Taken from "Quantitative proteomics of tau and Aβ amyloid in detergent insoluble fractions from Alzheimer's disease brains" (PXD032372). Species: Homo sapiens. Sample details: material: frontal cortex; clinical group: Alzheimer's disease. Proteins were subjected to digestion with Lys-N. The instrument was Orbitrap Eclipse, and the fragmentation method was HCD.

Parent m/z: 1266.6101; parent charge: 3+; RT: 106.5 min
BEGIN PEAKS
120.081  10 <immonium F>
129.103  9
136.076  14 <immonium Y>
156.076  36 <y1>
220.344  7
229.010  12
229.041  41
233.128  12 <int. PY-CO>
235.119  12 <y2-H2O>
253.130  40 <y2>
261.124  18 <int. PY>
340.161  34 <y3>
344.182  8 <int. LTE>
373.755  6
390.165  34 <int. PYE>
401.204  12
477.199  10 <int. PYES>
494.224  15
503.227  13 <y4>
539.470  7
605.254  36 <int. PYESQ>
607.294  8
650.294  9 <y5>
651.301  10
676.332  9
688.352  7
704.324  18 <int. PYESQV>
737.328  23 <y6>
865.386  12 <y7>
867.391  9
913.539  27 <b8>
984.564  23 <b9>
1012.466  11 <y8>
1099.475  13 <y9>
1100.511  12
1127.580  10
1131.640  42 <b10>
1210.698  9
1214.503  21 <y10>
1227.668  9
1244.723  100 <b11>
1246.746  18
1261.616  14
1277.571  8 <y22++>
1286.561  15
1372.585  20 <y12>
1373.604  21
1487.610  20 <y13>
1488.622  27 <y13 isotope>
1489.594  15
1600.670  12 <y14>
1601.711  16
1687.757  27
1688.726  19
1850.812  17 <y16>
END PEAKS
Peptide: KTLTEINIAFLPYESQVYSLDSADSFQSFYSPH
Match confidence: firm, 99%
Not ruled out: -
Mods: none; Formula: C175H253N39O56; Theoretical neutral mass: 3796.8148 Da; Mass error: -1.7 ppm; Matched intensity: 67%; Backbone bonds with an ion: 18 of 32; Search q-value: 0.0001; Protein: Syntaxin-binding protein 1 (STXBP1, P61764); Residues: 128-160; Species: Homo sapiens